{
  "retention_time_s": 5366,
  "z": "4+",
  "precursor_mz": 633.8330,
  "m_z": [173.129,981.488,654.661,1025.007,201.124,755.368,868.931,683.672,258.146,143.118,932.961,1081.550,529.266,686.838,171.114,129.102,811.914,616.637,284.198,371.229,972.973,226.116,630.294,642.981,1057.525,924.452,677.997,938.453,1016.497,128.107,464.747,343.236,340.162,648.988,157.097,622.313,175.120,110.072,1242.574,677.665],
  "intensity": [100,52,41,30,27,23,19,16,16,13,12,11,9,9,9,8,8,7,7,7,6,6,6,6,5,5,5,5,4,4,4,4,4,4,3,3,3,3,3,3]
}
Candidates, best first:
1. TVGLLSPQNIHISDEWYTRFR (99%)
PTMs: none | Formula: C115H174N32O33 | Intensity explained: 92% | Source protein: Collagen alpha-1(XII) chain isoform X1 (COL12A1, A0ABM5GDJ7) | Species: Pogona vitticeps | Observed mass: 2531.303 Da
What each peak is:
110.072  immonium H
129.102  internal-VG-CO
143.118  internal-GL-CO
157.097  internal-VG
171.114  internal-GL
173.129  a2
175.120  y1
201.124  b2
258.146  b3
284.198  internal-GLL
340.162  internal-PQN
343.236  a4
371.229  b4
464.747  y6^2
529.266  y7^2
622.313  y14^3
630.294  y9^2
654.661  y15^3
683.672  y16^3
686.838  y10^2
755.368  y11^2
811.914  y12^2
868.931  y13^2
924.452  y14-NH3^2
932.961  y14^2
972.973  y15-NH3^2
981.488  y15^2
1016.497  y16-NH3^2
1025.007  y16^2
1057.525  y7
1081.550  y17^2

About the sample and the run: Species listed for the study: Anolis carolinensis and Pogona vitticeps. Sample details: material: back skin. Protease: trypsin. Measured on Orbitrap Exploris 480 (HCD).